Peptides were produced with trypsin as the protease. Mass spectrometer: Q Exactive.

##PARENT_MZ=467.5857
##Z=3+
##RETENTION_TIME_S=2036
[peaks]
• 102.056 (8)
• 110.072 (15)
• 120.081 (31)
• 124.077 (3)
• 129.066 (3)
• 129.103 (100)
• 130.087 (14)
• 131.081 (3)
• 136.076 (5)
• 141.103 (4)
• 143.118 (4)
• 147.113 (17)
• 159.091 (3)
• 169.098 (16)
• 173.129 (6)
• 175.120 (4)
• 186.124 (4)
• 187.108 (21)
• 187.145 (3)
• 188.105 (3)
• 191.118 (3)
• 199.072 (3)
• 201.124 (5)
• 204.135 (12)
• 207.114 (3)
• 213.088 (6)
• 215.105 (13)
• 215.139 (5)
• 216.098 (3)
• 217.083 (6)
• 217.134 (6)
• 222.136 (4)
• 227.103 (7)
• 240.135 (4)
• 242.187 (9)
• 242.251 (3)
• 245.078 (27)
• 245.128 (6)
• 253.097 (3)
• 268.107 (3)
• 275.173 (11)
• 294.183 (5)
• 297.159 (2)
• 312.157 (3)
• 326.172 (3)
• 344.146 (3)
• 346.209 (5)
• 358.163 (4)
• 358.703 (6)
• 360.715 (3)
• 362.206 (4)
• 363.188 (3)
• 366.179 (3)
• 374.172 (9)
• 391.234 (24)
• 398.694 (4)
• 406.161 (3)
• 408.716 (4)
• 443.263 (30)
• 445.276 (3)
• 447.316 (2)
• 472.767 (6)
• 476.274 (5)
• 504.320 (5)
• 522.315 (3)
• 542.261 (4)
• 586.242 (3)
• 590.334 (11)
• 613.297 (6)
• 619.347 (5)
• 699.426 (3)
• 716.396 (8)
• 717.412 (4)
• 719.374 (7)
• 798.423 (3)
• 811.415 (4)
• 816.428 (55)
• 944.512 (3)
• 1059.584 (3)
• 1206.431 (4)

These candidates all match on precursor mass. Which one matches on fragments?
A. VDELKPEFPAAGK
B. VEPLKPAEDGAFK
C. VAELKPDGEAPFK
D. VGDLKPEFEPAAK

Answer: A (VDELKPEFPAAGK).

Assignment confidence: confident
Ions assigned:
  102.056 immonium E
  120.081 immonium F
  129.103 y1-H2O
  130.087 y1-NH3
  147.113 y1
  186.124 y2-H2O
  187.108 a2
  204.135 y2
  215.105 b2
  222.136 y5^2
  240.135 internal PAA
  275.173 y3
  297.159 internal PAAG
  344.146 b3
  346.209 y4
  358.163 internal DEL
  374.172 internal PEF
  408.716 y8^2
  443.263 y5
  472.767 y9^2
  542.261 internal PEFPA
  590.334 y6
  613.297 internal PEFPAA
  719.374 y7
  798.423 y8-H2O
  811.415 b7
  816.428 y8
  944.512 y9